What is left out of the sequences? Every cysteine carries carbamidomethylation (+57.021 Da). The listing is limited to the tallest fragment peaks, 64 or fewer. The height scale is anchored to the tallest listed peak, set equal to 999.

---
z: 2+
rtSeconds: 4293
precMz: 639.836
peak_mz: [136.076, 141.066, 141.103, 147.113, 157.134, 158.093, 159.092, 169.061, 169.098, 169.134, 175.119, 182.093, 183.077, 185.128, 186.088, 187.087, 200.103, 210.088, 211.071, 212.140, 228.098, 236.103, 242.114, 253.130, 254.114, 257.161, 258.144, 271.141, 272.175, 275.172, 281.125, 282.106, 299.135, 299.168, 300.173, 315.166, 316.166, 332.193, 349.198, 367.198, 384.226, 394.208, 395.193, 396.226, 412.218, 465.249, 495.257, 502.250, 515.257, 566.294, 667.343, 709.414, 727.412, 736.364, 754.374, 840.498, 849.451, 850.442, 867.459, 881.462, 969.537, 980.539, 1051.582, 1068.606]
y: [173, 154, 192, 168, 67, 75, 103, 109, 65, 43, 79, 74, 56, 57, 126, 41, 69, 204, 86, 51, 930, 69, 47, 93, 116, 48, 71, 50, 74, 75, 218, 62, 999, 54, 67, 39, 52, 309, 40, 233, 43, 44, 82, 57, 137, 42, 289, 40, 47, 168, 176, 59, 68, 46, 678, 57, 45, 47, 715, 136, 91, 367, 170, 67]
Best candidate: [Acetyl]-ANALLSTAYGQK
Posterior probability: 55%
Assigned peaks: 147.11 = y1, 275.17 = y2, 332.19 = y3, 495.26 = y4, 566.29 = y5, 667.34 = y6, 754.37 = y7, 867.46 = y8, 980.54 = y9, 1051.58 = y10, 228.10 = b2, 299.14 = b3, 412.22 = b4, 257.16 = y2-H2O, 258.14 = y2-NH3, 315.17 = y3-NH3, 736.36 = y7-H2O, 849.45 = y8-H2O, 210.09 = b2-H2O, 211.07 = b2-NH3, 281.13 = b3-H2O, 282.11 = b3-NH3, 394.21 = b4-H2O, 395.19 = b4-NH3, 200.10 = a2, 271.14 = a3, 384.23 = a4, 157.13 = int AL-CO, 158.09 = int NA-CO, 185.13 = int AL, 186.09 = int NA, 136.08 = imm Y

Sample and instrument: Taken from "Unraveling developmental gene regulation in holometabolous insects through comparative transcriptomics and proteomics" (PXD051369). The sample was obtained from Bombyx mori. Protein cleavage by trypsin. Setup: Orbitrap Exploris 480, HCD.